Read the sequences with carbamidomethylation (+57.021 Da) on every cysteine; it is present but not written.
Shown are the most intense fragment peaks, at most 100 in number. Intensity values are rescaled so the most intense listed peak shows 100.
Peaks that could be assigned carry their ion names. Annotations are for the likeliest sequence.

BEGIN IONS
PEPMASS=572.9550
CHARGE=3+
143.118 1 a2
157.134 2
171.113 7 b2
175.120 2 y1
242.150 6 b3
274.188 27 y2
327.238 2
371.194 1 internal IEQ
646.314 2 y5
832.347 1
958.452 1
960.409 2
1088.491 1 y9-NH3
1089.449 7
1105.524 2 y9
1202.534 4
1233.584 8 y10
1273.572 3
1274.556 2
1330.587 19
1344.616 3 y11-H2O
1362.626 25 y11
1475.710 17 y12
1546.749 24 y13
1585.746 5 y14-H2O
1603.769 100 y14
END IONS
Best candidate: IGAIEQSTRDEQDVR - secure, 99%
PTMs: none | Molecular formula: C69H117N23O28 | Backbone bonds with an ion: 9 of 14 | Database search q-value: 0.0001 | Neutral mass: 1715.843 Da | Residues the ladder does not order: S7-D10, E11-D13

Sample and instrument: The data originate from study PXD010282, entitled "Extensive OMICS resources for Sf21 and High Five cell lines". Species in the dataset: Spodoptera frugiperda and Trichoplusia ni. Proteins were digested with trypsin. The software merged each recognised isotope cluster into one peak at charge 1.